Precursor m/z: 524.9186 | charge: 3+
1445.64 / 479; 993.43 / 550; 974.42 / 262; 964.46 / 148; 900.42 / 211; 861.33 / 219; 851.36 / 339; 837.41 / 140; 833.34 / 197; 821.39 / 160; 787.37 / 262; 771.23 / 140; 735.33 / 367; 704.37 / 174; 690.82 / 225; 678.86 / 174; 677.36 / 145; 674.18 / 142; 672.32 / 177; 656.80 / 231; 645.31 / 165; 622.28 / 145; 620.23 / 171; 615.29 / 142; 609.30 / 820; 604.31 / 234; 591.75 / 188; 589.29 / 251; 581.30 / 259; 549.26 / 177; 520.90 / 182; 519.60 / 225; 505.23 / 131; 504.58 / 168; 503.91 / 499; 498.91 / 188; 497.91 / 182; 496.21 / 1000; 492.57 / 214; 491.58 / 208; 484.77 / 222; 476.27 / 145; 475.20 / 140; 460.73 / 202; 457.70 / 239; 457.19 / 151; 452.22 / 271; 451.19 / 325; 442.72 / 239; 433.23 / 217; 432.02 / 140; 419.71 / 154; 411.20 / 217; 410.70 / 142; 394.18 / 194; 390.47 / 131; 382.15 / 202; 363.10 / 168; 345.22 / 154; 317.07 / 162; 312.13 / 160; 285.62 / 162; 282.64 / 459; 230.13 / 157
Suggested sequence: KDDHLLDM(ox)DEVAR
Confidence: 98%
Also possible: nothing close
Calculated monoisotopic mass: 1571.7250 Da
Backbone bonds with an ion: 6 of 12
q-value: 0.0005
From protein: Serine hydroxymethyltransferase (glyA, Q57DY5)
Protein positions: 161-173
Organism: Brucella abortus
Residues whose order the peaks leave open: K1-H4, D9-E10, V11-R13
Ions assigned: 345.22 y3, 410.70 b7-NH3^2, 496.21 b4, 581.30 a5, 589.29 y5, 609.30 b5, 656.80 y11-NH3^2, 704.37 b6-H2O, 833.34 y7-H2O, 837.41 b7, 851.36 y7, 964.46 y8

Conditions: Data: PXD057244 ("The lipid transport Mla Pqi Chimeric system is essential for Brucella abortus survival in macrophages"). The sample analysed here came from Brucella abortus. The proteins underwent trypsin digestion. The instrument in this experiment was timsTOF Pro.